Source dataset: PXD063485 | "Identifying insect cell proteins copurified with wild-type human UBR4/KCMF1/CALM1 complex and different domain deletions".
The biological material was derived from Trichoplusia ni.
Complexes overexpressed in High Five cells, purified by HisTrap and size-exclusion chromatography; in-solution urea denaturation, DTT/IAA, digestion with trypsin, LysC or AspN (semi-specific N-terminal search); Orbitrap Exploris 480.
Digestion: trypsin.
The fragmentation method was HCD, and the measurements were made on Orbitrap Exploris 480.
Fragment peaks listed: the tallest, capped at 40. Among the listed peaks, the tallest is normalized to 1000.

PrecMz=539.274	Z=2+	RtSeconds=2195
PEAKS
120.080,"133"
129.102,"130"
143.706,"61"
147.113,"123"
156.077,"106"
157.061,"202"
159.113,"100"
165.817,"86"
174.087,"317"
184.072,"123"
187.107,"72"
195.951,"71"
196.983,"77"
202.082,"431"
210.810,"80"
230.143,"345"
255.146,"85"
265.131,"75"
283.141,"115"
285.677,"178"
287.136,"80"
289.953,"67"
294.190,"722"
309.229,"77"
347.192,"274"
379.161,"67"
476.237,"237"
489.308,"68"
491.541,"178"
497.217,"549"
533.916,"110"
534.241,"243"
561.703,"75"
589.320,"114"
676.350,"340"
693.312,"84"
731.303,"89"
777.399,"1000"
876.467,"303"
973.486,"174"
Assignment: NSVTSLEAEK - very high
Molecular formula: C44H76N12O19
Matched intensity: 47%
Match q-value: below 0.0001
Precursor neutral mass: 1076.533 Da
Order not fixed by the main ion series: N1-S2, A8-E9
Matched peaks: 129.102: y1-H2O; 147.113: y1; 159.113: internal-SV-CO; 174.087: a2; 184.072: b2-H2O; 187.107: internal-SV; 202.082: b2; 283.141: b3-H2O; 347.192: y3; 476.237: y4; 589.320: y5; 676.350: y6; 777.399: y7; 876.467: y8